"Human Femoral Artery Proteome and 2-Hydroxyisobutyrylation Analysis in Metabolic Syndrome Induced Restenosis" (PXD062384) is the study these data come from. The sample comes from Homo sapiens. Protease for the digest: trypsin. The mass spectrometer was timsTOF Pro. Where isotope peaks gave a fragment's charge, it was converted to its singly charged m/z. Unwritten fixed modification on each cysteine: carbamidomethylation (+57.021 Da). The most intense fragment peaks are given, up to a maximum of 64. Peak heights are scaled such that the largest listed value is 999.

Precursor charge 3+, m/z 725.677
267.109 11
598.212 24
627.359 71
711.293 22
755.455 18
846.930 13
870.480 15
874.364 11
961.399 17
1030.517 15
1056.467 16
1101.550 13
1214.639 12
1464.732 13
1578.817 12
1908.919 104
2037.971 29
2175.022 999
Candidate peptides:
1) HESEN[Deamidated]LYSIACDKPQQVR [very strong, 98%]
Calculated monoisotopic mass: 2174.0062 Da | Explained intensity: 99% | Bonds covered: 12 of 17 | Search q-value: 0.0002 | Source protein: Collagen alpha-2(VI) chain (COL6A2, P12110) | Position in protein: 767-784 | Precursor neutral mass: 2174.009 Da
Peak labels: b_2 = 267.109, b_5 = 598.212, y_5 = 627.359, b_6 = 711.293, y_6 = 755.455, y_14++ = 846.930, y_7 = 870.480, b_7 = 874.364, b_8 = 961.399, y_8 = 1030.517, b_9-H2O = 1056.467, y_9 = 1101.550, y_10 = 1214.639, y_12 = 1464.732, y_16 = 1908.919, y_17 = 2037.971, precursor = 2175.022